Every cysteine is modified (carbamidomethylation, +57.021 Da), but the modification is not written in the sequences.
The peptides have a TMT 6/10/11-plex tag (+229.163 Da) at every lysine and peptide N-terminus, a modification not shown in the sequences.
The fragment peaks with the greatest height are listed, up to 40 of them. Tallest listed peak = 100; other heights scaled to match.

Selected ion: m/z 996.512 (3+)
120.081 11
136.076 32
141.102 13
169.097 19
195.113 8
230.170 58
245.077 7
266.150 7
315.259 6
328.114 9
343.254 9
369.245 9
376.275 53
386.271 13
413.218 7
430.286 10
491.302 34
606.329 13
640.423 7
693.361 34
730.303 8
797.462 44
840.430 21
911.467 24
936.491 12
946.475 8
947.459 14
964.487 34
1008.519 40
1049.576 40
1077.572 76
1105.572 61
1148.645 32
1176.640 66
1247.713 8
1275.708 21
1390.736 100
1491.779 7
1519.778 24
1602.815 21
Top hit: RPCFSSLVVDETYVPPAFSDDK
Confidence: 0.99
Other contenders: none in contention
Modified residues: only the fixed ones
Theoretical neutral mass: 2986.5152 Da
Share of listed intensity explained: 90%
Bond coverage: 15 of 21
From protein: Alpha-fetoprotein (AFP, P02771)
Protein's organism: Homo sapiens
Neutral mass: 2986.514 Da
Order not fixed by the main ion series: P2-S6, T12-V14
What each peak is:
- 376.275: y1
- 491.302: y2
- 606.329: y3
- 693.361: y4
- 840.430: y5
- 911.467: y6
- 1008.519: y7
- 1105.572: y8
- 386.271: b1
- 964.487: b6
- 1077.572: b7
- 1176.640: b8
- 1275.708: b9
- 1390.736: b10
- 1519.778: b11
- 946.475: b6-H2O
- 947.459: b6-NH3
- 1602.815: b12-H2O
- 936.491: a6
- 1049.576: a7
- 1148.645: a8
- 1247.713: a9
- 1491.779: a11
- 141.102: int PA-CO
- 169.097: int PA
- 195.113: int PP
- 245.077: int DE
- 266.150: int PPA
- 413.218: int PPAF
- 120.081: F immonium
- 136.076: Y immonium
- 230.170: intact tag

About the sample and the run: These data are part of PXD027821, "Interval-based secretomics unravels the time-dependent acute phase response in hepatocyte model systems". Species of origin: Homo sapiens. Recorded for this sample: material: secretome (cell culture supernatant). Protein digestion was performed with trypsin. The mass spectrometer used for acquisition was Q Exactive.